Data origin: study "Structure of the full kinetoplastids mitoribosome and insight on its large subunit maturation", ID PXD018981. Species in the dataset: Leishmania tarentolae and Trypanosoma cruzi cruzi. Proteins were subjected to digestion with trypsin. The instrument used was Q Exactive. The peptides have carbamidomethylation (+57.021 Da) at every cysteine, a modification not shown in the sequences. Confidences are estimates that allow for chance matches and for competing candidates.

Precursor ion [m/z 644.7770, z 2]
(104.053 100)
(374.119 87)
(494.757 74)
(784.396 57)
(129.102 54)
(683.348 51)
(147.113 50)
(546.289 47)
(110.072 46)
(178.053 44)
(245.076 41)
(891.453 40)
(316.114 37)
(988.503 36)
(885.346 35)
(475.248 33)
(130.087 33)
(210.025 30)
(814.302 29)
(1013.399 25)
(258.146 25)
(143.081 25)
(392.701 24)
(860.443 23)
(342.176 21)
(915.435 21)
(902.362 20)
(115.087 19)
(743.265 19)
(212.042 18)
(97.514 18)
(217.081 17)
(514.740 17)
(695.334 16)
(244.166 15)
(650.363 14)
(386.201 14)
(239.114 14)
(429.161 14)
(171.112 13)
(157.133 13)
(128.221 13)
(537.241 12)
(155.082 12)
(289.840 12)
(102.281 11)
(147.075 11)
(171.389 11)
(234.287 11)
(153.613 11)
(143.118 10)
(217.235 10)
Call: [Gln->pyro-Glu]-QMMMTHAAQEK
Confidence: 99%
Modified residues: cyclisation to pyroglutamate on the N-terminus; Molecular formula: C52H85N15O17S3; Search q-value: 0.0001; Residues the ladder does not order: Q1-M3
Fragment assignments: {"Imm-M": 104.053, "b3": 374.119, "y7": 784.396, "y1-H2O": 129.102, "y6": 683.348, "y1": 147.113, "y5": 546.289, "Imm-H": 110.072, "b8": 885.346, "y4": 475.248, "y1-NH3": 130.087, "b7": 814.302, "b9": 1013.399, "y2-H2O": 258.146, "AA internal": 143.081, "y7(2+)": 392.701, "y6(2+)": 342.176, "y8": 915.435, "AA-CO internal": 115.087, "b6": 743.265, "y9-H2O(2+)": 514.740, "y3-H2O": 386.201, "TH internal": 239.114}